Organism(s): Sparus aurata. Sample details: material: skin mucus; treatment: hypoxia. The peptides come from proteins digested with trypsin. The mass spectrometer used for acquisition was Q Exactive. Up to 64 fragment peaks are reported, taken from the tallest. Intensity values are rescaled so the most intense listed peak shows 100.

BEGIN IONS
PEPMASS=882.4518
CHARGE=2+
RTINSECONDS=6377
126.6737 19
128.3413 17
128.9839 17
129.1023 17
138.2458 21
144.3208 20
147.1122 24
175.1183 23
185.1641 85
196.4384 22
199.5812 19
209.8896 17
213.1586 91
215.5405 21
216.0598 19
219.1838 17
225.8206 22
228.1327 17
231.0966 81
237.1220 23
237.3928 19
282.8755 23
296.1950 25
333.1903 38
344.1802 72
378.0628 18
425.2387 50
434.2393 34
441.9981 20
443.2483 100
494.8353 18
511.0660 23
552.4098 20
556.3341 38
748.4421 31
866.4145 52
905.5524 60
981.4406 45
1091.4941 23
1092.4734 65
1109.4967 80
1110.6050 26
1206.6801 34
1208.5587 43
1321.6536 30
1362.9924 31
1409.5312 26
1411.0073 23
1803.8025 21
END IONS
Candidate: VITELVQDGNNFTWK
Confidence: 0.99
Modifications: none
Elemental formula: C80H122N20O25
Calculated mass: 1762.8890 Da
Intensity explained: 60%
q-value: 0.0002
Order not fixed by the main ion series: V1-I2, T3-E4, G9-F12
Fragment ions:
ion	m/z
y1+	147.1122
y2+	333.1903
y3+	434.2393
y7+	866.4145
y8+	981.4406
y9+	1109.4967
y10+	1208.5587
y11+	1321.6536
b2+	213.1586
b4+	443.2483
b5+	556.3341
y1-H2O+	129.1023
y9-H2O+	1091.4941
y9-NH3+	1092.4734
b3-H2O+	296.1950
b4-H2O+	425.2387
a2+	185.1641
internal VQ	228.1327
internal TE	231.0966
internal ITE	344.1802